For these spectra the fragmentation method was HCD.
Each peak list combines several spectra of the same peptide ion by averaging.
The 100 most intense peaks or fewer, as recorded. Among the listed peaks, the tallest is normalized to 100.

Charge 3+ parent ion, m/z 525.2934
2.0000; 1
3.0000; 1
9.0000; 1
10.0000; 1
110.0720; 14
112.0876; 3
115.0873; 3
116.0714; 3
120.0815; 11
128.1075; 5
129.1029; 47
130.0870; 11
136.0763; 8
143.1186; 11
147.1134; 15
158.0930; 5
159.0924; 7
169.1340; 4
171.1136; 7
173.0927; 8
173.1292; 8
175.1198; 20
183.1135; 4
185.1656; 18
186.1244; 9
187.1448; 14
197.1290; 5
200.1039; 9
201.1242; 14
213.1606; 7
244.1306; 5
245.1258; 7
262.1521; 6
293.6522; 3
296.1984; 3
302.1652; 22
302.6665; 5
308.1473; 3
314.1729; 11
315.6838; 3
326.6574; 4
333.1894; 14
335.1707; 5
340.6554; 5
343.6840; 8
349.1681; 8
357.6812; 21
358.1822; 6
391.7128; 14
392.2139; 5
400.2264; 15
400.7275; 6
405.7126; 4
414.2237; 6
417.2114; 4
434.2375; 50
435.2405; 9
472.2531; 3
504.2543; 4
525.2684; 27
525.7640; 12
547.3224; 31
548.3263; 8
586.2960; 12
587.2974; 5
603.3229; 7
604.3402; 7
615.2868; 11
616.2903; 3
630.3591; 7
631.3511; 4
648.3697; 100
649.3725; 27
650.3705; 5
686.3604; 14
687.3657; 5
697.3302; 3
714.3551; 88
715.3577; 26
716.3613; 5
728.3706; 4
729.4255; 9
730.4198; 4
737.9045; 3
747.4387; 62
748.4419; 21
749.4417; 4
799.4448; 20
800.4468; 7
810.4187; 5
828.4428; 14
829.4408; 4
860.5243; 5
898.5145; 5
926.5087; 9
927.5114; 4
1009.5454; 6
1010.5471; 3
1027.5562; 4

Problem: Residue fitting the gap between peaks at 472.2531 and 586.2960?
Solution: That is a gap of 114.0429, so it matches asparagine (N) (residue mass 114.0429).

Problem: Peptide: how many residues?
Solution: A total of 14 residues.

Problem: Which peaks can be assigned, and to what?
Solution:
ion	m/z
y1+	175.1198
y2+	262.1521
y3+	333.1894
y4+	434.2375
y5+	547.3224
y6+	648.3697
y7+	747.4387
y8+	860.5243
y13++	737.9045
b2+	201.1242
b4+	472.2531
b5+	586.2960
b5++	293.6522
b6+	714.3551
b6++	357.6812
b7++	414.2237
b8+	926.5087
b9+	1027.5562
y1-NH3+	158.0930
y2-NH3+	245.1258
y4-NH3+	417.2114
y6-H2O+	630.3591
y6-H2O++	315.6838
y7-H2O+	729.4255
b2-H2O+	183.1135
b6-NH3+	697.3302
b6-NH3++	349.1681
b7-NH3+	810.4187
b7-NH3++	405.7126
b9-H2O+	1009.5454
a2+	173.1292
a6+	686.3604
a8+	898.5145
internal TA	173.0927
internal IV-CO	185.1656
internal IV	213.1606
imm R-NH3	112.0876
b6++ M+1	358.1822
y4+ M+1	435.2405
y5+ M+1	548.3263
b5+ M+1	587.2974
y6+ M+1	649.3725
y6+ M+2	650.3705
a6+ M+1	687.3657
b6+ M+1	715.3577
b6+ M+2	716.3613
y7-H2O+ M+1	730.4198
y7+ M+1	748.4419
y7+ M+2	749.4417
b8+ M+1	927.5114
b9-H2O+ M+1	1010.5471

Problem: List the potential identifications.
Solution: VTRDNQIVTLTASR
Certainty: secure, 99%